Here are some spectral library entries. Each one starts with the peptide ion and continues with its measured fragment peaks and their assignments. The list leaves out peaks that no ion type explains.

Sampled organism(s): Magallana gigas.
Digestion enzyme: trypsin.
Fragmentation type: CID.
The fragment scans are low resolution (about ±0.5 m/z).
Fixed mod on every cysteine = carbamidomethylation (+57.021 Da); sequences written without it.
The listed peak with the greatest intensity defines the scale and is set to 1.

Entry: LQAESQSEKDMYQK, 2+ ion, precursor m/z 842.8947
313.23 | 0.073 [b3]
425.19 | 0.065 [b4-17]
438.23 | 0.148 [y3]
569.26 | 0.528 [y4]
570.26 | 0.187 [y4+i]
622.40 | 0.193 [y10^2]
666.38 | 0.074 [y5-18]
684.23 | 0.361 [y5]
685.23 | 0.072 [y5+i]
686.87 | 0.180 [y11^2]
705.83 | 0.097 [b12^2]
713.26 | 0.115 [y12-18^2]
722.51 | 1.000 [y12^2]
786.37 | 0.187 [y13^2]
812.38 | 0.399 [y6]
813.34 | 0.084 [y6+i]
833.71 | 0.434 [precursor-18^2]
941.47 | 0.116 [y7]
1028.38 | 0.464 [y8]
1029.39 | 0.178 [y8+i]
1098.46 | 0.102 [b10-18]
1116.44 | 0.595 [b10]
1117.46 | 0.260 [b10+i]
1139.42 | 0.101 [y9-17]
1156.45 | 0.129 [y9]
1243.51 | 0.491 [y10]
1244.48 | 0.211 [y10+i]
1247.57 | 0.236 [b11]
1248.48 | 0.096 [b11+i]
1372.56 | 0.117 [y11]
1373.56 | 0.096 [y11+i]
1410.56 | 0.280 [b12]
1411.55 | 0.094 [b12+i]
1426.62 | 0.084 [y12-17]
1443.60 | 0.443 [y12]
1444.52 | 0.205 [y12+i]
1538.62 | 0.134 [b13]
1539.55 | 0.140 [b13+i]
Reliability: 99%

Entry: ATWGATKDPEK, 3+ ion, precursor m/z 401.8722
145.15 | 0.036 [a2]
147.17 | 0.021 [y1]
173.10 | 0.106 [b2]
373.38 | 0.242 [y3]
374.31 | 0.035 [y3+i]
396.02 | 0.366 [precursor-18^3]
407.39 | 0.105 [b8-18^2]
423.40 | 0.047 [y8^2]
488.37 | 0.030 [y4]
516.44 | 1.000 [y9^2]
566.98 | 0.123 [y10^2]
Reliability: 99%

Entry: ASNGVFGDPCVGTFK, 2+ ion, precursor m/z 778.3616
411.28 | 0.106 [b5-18]
412.25 | 0.116 [b5-17]
429.29 | 0.091 [b5]
452.28 | 0.125 [y4]
558.24 | 0.079 [b6-18]
559.26 | 0.133 [b6-17]
576.31 | 0.082 [b6]
690.52 | 0.078 [y13-18^2]
693.41 | 0.090 [y6-18]
699.43 | 0.134 [y13^2]
731.35 | 0.098 [b8-17]
742.96 | 0.176 [y14^2]
748.27 | 0.266 [b8]
749.24 | 0.130 [b8+i]
769.60 | 0.622 [precursor-18^2]
808.43 | 0.568 [y7]
809.45 | 0.161 [y7+i]
923.42 | 0.131 [y8]
980.41 | 0.579 [y9]
981.40 | 0.174 [y9+i]
1104.42 | 0.094 [b11]
1127.48 | 1.000 [y10]
1128.48 | 0.367 [y10+i]
Reliability: 99%